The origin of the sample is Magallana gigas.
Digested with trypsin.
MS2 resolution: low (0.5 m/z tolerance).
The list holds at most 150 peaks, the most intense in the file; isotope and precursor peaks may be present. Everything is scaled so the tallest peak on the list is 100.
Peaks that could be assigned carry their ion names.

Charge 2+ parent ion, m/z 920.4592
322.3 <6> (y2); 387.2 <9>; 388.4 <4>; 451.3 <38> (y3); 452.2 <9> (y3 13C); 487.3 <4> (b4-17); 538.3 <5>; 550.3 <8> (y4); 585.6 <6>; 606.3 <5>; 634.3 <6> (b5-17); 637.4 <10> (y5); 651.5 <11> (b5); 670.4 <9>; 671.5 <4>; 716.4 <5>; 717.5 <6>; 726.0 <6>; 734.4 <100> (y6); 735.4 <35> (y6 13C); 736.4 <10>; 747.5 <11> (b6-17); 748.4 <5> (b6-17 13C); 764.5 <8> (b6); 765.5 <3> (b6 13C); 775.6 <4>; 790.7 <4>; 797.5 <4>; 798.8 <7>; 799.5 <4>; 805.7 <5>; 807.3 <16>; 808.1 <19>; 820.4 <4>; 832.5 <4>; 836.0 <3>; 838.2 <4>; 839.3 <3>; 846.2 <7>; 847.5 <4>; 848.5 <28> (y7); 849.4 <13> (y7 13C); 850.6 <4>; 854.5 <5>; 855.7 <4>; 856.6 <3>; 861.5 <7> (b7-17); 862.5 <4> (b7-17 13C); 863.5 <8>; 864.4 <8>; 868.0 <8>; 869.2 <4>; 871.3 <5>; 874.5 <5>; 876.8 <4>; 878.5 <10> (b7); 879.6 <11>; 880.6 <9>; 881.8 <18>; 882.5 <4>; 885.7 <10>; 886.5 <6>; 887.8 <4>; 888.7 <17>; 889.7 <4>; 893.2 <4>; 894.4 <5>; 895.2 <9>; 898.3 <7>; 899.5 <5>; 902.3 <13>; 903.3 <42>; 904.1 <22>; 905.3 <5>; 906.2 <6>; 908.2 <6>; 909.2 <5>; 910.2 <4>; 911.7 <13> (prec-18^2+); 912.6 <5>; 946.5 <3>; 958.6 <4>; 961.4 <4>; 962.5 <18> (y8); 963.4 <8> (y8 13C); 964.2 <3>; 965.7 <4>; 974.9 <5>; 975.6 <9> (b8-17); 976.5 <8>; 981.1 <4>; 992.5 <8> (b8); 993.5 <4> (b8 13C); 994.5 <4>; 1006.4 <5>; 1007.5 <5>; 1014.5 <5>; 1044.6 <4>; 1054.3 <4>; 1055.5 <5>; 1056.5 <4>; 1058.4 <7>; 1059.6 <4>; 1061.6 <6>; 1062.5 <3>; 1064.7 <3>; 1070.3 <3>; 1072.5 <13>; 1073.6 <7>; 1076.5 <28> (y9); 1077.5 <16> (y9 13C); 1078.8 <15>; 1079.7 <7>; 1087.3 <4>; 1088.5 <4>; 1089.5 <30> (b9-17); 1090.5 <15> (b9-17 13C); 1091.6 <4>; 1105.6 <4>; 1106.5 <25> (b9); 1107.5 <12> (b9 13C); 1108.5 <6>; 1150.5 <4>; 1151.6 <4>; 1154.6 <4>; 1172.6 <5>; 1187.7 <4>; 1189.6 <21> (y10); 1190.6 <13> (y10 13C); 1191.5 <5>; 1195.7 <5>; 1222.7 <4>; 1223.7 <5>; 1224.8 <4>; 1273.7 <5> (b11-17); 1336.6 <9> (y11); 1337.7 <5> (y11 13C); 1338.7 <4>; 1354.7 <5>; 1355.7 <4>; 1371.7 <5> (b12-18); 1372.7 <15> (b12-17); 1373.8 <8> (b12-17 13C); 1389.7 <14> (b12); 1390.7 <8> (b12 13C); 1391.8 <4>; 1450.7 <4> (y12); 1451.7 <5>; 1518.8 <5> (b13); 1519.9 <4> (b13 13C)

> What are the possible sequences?
ILYNFLNNNPSVEM(ox)R
How sure: almost certain